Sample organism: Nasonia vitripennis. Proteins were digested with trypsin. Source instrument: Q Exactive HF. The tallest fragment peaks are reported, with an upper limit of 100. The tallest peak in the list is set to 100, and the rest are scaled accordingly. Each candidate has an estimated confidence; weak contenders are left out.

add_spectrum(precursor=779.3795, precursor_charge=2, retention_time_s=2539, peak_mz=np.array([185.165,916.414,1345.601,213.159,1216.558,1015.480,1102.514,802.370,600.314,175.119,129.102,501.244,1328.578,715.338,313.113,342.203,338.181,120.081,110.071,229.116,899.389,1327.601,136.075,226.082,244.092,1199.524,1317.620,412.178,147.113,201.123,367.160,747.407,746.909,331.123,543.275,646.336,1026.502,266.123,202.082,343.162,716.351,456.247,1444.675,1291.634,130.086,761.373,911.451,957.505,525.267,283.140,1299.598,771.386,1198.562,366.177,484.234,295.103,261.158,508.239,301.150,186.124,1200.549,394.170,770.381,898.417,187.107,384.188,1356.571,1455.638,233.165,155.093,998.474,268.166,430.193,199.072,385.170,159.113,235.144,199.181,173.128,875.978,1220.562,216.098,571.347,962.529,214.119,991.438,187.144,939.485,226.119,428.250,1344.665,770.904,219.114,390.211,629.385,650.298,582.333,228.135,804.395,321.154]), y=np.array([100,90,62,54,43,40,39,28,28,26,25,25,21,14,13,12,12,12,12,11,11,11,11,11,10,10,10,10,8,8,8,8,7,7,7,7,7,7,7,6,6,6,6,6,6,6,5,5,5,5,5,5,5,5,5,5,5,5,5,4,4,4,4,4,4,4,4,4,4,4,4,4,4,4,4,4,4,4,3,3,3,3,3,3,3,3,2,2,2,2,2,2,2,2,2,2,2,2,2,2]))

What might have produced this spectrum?
IVENSVNSDVYYR
Chance of being right: 0.99

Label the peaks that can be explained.
175.119 y1, 338.181 y2, 501.244 y3, 600.314 y4, 715.338 y5, 802.370 y6, 916.414 y7, 1015.480 y8, 508.239 y8^2, 1102.514 y9, 1216.558 y10, 1345.601 y11, 1444.675 y12, 213.159 b2, 342.203 b3, 456.247 b4, 543.275 b5, 1220.562 b11, 321.154 y2-NH3, 899.389 y7-NH3, 1199.524 y10-NH3, 1327.601 y11-H2O, 1328.578 y11-NH3, 525.267 b5-H2O, 185.165 a2, 428.250 a4, 770.381 precursor-H2O^2, 159.113 int SV-CO, 186.124 int VN-CO, 187.107 int SV, 201.123 int VE-CO, 202.082 int NS, 214.119 int VN, 216.098 int EN-CO, 226.082 int EN-H2O, 229.116 int VE, 244.092 int EN, 283.140 int NSV-H2O, 301.150 int NSV, 313.113 int ENS-H2O, 331.123 int ENS, 343.162 int VEN, 430.193 int VENS, 136.075 Imm-Y

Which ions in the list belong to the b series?
b2, b3, b4, b5 and b11.

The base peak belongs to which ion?
mz=185.165; ion=a2; description=the first 2 residues (IV), charge 1+, minus CO